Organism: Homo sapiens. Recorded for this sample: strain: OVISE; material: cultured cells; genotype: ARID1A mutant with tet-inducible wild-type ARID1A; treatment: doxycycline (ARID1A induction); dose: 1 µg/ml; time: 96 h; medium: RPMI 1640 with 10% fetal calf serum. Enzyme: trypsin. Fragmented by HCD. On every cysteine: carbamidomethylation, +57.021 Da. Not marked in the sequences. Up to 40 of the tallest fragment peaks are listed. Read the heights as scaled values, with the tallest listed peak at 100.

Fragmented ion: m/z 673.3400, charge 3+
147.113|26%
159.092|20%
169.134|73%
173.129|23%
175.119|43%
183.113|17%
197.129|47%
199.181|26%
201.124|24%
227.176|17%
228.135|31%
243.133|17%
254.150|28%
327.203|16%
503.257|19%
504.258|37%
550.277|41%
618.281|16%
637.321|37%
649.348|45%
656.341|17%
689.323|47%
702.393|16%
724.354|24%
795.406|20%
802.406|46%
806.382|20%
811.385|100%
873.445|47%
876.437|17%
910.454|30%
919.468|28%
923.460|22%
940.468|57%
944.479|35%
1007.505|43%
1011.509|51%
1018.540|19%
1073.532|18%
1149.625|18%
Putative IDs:
1. [Acetyl]-LWAHVYAGAPVSSPEYTK: 99%
Elemental formula: C95H136N22O27 | Monoisotopic mass: 2016.9945 Da | Mass error: +1.8 ppm | Bond coverage: 9 of 17 | Protein's organism: Homo sapiens | Order not shown by the fragments: L1-H4, Y6-G8, P14-T17
Labelled peaks:
147.113 → y1
159.092 → immonium W
169.134 → internal-PV-CO
197.129 → internal-PV
504.258 → y9++
550.277 → b4
637.321 → y5
649.348 → b5
724.354 → y6
811.385 → y7
910.454 → y8
940.468 → b8
1007.505 → y9
1011.509 → b9